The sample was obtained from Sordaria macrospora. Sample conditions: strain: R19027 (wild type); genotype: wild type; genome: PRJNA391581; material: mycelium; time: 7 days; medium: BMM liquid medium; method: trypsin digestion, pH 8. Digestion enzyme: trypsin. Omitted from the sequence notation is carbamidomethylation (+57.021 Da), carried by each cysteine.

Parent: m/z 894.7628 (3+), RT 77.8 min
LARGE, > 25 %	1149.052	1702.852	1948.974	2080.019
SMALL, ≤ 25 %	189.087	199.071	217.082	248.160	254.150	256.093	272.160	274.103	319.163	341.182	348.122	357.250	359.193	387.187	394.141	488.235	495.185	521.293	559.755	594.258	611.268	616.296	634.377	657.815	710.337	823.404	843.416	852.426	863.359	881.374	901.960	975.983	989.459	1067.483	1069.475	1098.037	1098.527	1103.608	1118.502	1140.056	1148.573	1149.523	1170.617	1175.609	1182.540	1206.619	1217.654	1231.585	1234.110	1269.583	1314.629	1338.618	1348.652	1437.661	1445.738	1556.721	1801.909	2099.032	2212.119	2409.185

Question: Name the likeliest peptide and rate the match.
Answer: DTGITDMFVPCGGRPESIDLSSVTK
Match confidence: very high

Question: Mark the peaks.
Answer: 1702.852 (y16); 1948.974 (y18); 2080.019 (y19); 1801.909 (y17); 256.093 (b3-H2O); 274.103 (b3); 359.193 (a4); 248.160 (y2); 254.150 (int(TGI-H2O)); 272.160 (int(TGI)); 634.377 (y6); 387.187 (b4); 217.082 (b2); 199.071 (b2-H2O); 2409.185 (y22); 488.235 (b5); 348.122 (int(TDM)); 521.293 (y5); 843.416 (y16-NH3^2); 394.141 (int(DMF)); 1175.609 (y11); 863.359 (b8-H2O); 189.087 (a2); 881.374 (b8)

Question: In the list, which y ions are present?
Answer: y2, y5, y6, y11, y16, y17, y18, y19 and y22.

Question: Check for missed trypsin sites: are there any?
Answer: None present.

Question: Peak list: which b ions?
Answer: b2, b3, b4, b5 and b8.

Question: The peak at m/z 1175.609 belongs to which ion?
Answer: At m/z 1175.609: y11, corresponding to the last 11 residues (PESIDLSSVTK), charge 1+.